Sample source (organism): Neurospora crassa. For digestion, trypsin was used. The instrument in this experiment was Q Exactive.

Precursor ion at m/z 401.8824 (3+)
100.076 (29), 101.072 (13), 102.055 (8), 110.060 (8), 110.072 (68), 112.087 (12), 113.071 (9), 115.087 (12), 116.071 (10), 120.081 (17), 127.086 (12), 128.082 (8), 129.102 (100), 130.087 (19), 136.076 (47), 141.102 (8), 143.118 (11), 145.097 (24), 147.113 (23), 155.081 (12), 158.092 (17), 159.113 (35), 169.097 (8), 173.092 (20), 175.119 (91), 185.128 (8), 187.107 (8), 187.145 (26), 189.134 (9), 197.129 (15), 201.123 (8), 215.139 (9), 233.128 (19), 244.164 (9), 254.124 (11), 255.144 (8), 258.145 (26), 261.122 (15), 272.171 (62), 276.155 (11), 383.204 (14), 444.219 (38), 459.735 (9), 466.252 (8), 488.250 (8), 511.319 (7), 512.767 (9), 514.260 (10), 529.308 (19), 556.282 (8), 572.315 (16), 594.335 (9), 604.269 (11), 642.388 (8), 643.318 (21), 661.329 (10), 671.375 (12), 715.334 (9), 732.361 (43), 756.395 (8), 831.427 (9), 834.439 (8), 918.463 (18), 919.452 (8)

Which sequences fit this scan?
ATLSVANRDEK
Match confidence: 0.99
Alternative assignments: none close

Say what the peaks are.
102.055 E immonium, 112.087 R-NH3 immonium, 129.102 y1-H2O, 130.087 y1-NH3, 145.097 a2, 147.113 y1, 155.081 b2-H2O, 173.092 b2, 258.145 y2-H2O, 276.155 y2, 459.735 y8^2+, 643.318 y5-H2O, 661.329 y5, 715.334 y6-NH3, 732.361 y6, 831.427 y7, 918.463 y8